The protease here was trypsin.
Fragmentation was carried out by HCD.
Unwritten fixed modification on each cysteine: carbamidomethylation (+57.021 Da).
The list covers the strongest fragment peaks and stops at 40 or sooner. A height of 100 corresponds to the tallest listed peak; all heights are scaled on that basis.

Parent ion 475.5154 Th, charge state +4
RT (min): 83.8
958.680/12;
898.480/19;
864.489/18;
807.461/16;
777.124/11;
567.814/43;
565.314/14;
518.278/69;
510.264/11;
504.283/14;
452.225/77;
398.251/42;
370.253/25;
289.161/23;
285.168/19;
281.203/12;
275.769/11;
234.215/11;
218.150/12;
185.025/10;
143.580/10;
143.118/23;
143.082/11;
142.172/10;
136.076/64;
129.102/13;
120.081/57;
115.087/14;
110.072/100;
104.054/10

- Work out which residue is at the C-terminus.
  R = arginine.

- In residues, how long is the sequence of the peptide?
  A total of 15 residues.

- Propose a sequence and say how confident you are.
  RQLLNCLHVVTLYNR - 0.99

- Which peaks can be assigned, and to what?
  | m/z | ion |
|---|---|
| 110.072 | imm H |
| 136.076 | imm Y |
| 285.168 | b2 |
| 289.161 | y2 |
| 370.253 | a3 |
| 398.251 | b3 |
| 452.225 | y3 |
| 518.278 | b8++ |
| 565.314 | y4 |
| 567.814 | b9++ |
| 864.489 | y7 |
| 898.480 | b7 |

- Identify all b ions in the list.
  b2, b3, b7, b8 and b9.

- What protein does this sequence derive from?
  Glycogen phosphorylase, brain form (PYGB, P11216, Homo sapiens), residues 576 to 590.

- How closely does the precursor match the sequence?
  Since the calculated m/z is 475.5150, the error works out to +0.9 ppm.